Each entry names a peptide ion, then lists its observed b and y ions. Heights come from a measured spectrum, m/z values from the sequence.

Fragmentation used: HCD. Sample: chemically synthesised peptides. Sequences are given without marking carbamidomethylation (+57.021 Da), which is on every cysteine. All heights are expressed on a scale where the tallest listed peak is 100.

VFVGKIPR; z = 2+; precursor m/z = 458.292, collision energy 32
175.119, 3 "y(1)"
247.144, 49 "b(2)"
257.179, 2 "y(4)++"
272.172, 13 "y(2)"
285.690, 11 "y(5)++"
335.224, 30 "y(6)++"
346.213, 1 "b(3)"
385.256, 12 "y(3)"
408.758, 28 "y(7)++"
513.351, 10 "y(4)"
570.372, 100 "y(5)"
669.441, 92 "y(6)"
816.509, 14 "y(7)"

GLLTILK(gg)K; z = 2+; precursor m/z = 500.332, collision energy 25
147.113, 8 "y(1)"
171.113, 25 "b(2)"
284.197, 27 "b(3)"
308.213, 1 "y(4)++"
358.737, 2 "y(5)++"
385.245, 19 "b(4)"
389.251, 15 "y(2)"
415.279, 45 "y(6)++"
471.821, 6 "y(7)++"
498.329, 6 "b(5)"
502.335, 50 "y(3)"
611.413, 2 "b(6)"
615.419, 47 "y(4)"
716.466, 100 "y(5)"
829.551, 37 "y(6)"
853.551, 4 "b(7)"

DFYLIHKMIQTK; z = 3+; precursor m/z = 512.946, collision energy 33
147.113, 6 "y(1)"
248.160, 13 "y(2)"
263.103, 18 "b(2)"
374.723, 3 "y(6)++"
376.219, 5 "y(3)"
426.166, 5 "b(3)"
443.252, 51 "y(7)++"
489.303, 8 "y(4)"
499.794, 33 "y(8)++"
556.336, 36 "y(9)++"
620.344, 20 "y(5)"
637.868, 100 "y(10)++"
711.402, 4 "y(11)++"
748.439, 25 "y(6)"
885.497, 22 "y(7)"
998.582, 8 "y(8)"

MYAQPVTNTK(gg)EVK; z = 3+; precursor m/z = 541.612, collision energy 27
147.113, 22 "y(1)"
246.181, 11 "y(2)"
295.111, 26 "b(2)"
366.148, 15 "b(3)"
416.730, 4 "y(6)++"
467.254, 10 "y(7)++"
494.207, 43 "b(4)"
565.314, 100 "y(9)++"
591.260, 14 "b(5)"
617.362, 11 "y(4)"
629.344, 8 "y(10)++"
664.862, 9 "y(11)++"
690.328, 11 "b(6)"
718.409, 17 "y(5)"
746.394, 20 "y(12)++"
832.452, 29 "y(6)"
933.500, 81 "y(7)"
1032.568, 6 "y(8)"
1129.621, 67 "y(9)"

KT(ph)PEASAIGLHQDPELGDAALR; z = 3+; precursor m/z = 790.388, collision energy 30
175.119, 8 "y(1)"
310.116, 52 "b(2)"
430.277, 24 "y(4)"
471.256, 6 "y(9)++"
592.799, 3 "y(11)++"
593.287, 6 "b(11)++"
602.326, 16 "y(6)"
657.316, 6 "b(12)++"
661.328, 26 "y(12)++"
714.830, 18 "b(13)++"
746.381, 18 "y(14)++"
802.923, 8 "y(15)++"
838.442, 9 "y(16)++"
844.452, 4 "y(8)"
878.402, 4 "b(8)"
881.958, 14 "y(17)++"
917.476, 27 "y(18)++"
935.423, 4 "b(9)"
941.505, 100 "y(9)"
970.443, 3 "b(18)++"
981.998, 7 "y(19)++"
1030.524, 92 "y(20)++"
1048.507, 7 "b(10)"
1056.532, 30 "y(10)"
1184.591, 26 "y(11)"
1185.566, 15 "b(11)"
1321.650, 13 "y(12)"
1491.755, 4 "y(14)"

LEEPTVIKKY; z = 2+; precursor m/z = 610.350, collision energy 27
182.081, 42 "y(1)"
243.134, 100 "b(2)"
310.176, 26 "y(2)"
372.177, 22 "b(3)"
424.766, 27 "y(7)++"
438.271, 18 "y(3)"
489.287, 15 "y(8)++"
551.355, 9 "y(4)"
553.808, 9 "y(9)++"
650.424, 6 "y(5)"
669.345, 7 "b(6)"
751.471, 6 "y(6)"
782.429, 5 "b(7)"
848.524, 83 "y(7)"
977.567, 38 "y(8)"
1106.609, 11 "y(9)"

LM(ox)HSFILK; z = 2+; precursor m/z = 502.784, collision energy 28
147.113, 36 "y(1)"
260.197, 22 "y(2)"
261.127, 21 "b(2)"
316.647, 1 "b(5)++"
372.724, 48 "y(6)++"
373.281, 4 "y(3)"
398.186, 7 "b(3)"
446.241, 44 "y(7)++"
520.349, 8 "y(4)"
607.381, 27 "y(5)"
632.286, 15 "b(5)"
744.440, 100 "y(6)"
745.370, 17 "b(6)"
858.454, 11 "b(7)"
891.476, 7 "y(7)"

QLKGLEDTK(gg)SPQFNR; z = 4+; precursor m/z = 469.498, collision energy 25
175.119, 5 "y(1)"
218.619, 4 "y(3)++"
242.150, 2 "b(2)"
289.162, 18 "y(2)"
331.174, 53 "y(5)++"
335.200, 3 "b(6)++"
364.525, 1 "y(8)+++"
374.690, 15 "y(6)++"
392.714, 2 "b(7)++"
402.867, 2 "y(9)+++"
405.551, 2 "b(10)+++"
436.230, 100 "y(3)"
437.902, 8 "b(11)+++"
443.237, 4 "b(8)++"
480.588, 1 "b(12)+++"
495.759, 24 "y(7)++"
540.350, 5 "b(5)"
545.281, 6 "y(13)+++"
546.283, 26 "y(8)++"
564.289, 24 "y(4)"
582.976, 6 "y(14)+++"
603.797, 23 "y(9)++"
607.822, 4 "b(10)++"
656.349, 7 "b(11)++"
661.342, 70 "y(5)"
668.318, 5 "y(10)++"
669.393, 2 "b(6)"
720.378, 1 "b(12)++"
748.374, 29 "y(6)"
753.371, 3 "y(12)++"
784.420, 2 "b(7)"
885.468, 8 "b(8)"
990.512, 2 "y(7)"

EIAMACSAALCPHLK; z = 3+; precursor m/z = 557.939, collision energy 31
147.113, 26 "y(1)"
243.134, 23 "b(2)"
260.197, 14 "y(2)"
314.171, 4 "b(3)"
327.673, 3 "y(5)++"
384.215, 8 "y(6)++"
397.256, 22 "y(3)"
419.734, 10 "y(7)++"
455.252, 3 "y(8)++"
494.309, 100 "y(4)"
498.768, 11 "y(9)++"
516.249, 3 "b(5)"
578.784, 46 "y(10)++"
614.302, 56 "y(11)++"
654.339, 83 "y(5)"
679.823, 14 "y(12)++"
715.341, 22 "y(13)++"
767.423, 81 "y(6)"
838.460, 98 "y(7)"
909.497, 54 "y(8)"
996.530, 92 "y(9)"
1156.560, 18 "y(10)"
1227.597, 13 "y(11)"

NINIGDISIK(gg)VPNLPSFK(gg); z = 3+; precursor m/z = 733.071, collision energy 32
228.134, 56 "b(2)"
261.156, 34 "y(1)"
342.177, 26 "b(3)"
408.224, 21 "y(2)"
455.261, 4 "b(4)"
458.748, 4 "y(7)++"
495.256, 9 "y(3)"
592.309, 100 "y(4)"
627.310, 4 "b(6)"
629.351, 3 "y(9)++"
705.393, 21 "y(5)"
729.409, 4 "y(11)++"
740.394, 3 "b(7)"
785.951, 1 "y(12)++"
819.436, 5 "y(6)"
871.975, 2 "y(14)++"
916.489, 91 "y(7)"
928.517, 2 "y(15)++"
1015.557, 18 "y(8)"
1257.695, 12 "y(9)"
1370.779, 3 "y(10)"
1378.769, 2 "b(12)"
1457.811, 6 "y(11)"